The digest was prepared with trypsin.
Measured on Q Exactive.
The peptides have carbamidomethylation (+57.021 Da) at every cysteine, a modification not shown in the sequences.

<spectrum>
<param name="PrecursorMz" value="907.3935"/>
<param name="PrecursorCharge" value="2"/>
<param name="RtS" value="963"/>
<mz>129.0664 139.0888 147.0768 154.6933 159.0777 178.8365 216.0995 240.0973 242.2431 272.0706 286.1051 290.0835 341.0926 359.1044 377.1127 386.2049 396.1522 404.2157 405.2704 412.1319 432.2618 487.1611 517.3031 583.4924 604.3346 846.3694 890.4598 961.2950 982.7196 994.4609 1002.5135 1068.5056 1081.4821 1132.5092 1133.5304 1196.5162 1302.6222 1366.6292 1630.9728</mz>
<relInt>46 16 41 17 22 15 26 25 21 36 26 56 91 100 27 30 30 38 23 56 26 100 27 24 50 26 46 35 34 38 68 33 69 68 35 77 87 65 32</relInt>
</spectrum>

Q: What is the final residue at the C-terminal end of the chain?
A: Lysine (K)

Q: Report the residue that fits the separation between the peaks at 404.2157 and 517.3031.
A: The spacing comes out at 113.0874. That corresponds to leucine or isoleucine (L/I), residue mass 113.0841.

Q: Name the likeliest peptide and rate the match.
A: ECSAGLDSNEM(+15.99)SLQEK - 99%

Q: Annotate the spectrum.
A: 129.0664 internal AG | 159.0777 internal SA | 216.0995 internal SAG | 272.0706 b2-H2O | 290.0835 b2 | 359.1044 b3-H2O | 377.1127 b3 | 386.2049 y3-H2O | 404.2157 y3 | 487.1611 b5-H2O | 517.3031 y4 | 604.3346 y5 | 994.4609 y8 | 1081.4821 y9 | 1196.5162 y10 | 1302.6222 y12-CH4SO | 1366.6292 y12